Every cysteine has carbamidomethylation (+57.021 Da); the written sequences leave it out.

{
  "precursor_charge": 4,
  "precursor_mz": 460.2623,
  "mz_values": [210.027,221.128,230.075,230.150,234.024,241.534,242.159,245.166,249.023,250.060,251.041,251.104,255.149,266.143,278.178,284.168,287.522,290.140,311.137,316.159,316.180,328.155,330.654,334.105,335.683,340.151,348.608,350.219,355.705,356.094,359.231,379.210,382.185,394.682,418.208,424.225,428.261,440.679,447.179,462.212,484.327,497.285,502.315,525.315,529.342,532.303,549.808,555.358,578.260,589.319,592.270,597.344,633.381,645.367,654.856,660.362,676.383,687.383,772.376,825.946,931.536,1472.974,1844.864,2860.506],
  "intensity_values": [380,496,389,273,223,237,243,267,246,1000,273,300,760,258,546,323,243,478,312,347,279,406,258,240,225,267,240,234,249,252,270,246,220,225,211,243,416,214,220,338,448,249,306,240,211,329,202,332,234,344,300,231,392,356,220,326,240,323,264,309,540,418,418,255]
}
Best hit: IGGLNDPRLGSIDRNLK [0.60]; alternatively anything else [0.40]
Observed mass: 1837.020 Da
Fragment ions: {"645.367": "y5", "497.285": "b10²⁺", "597.344": "b12²⁺", "654.856": "b13²⁺", "825.946": "y15-NH3²⁺"}

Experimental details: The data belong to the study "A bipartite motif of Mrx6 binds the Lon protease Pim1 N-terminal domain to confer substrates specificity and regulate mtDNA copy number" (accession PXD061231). Origin (species): Saccharomyces cerevisiae. Conditions of this sample: material: mitochondria. Cleavage enzyme: trypsin. Spectrometer: impact II. Note that fragments of known charge are reported as if singly charged.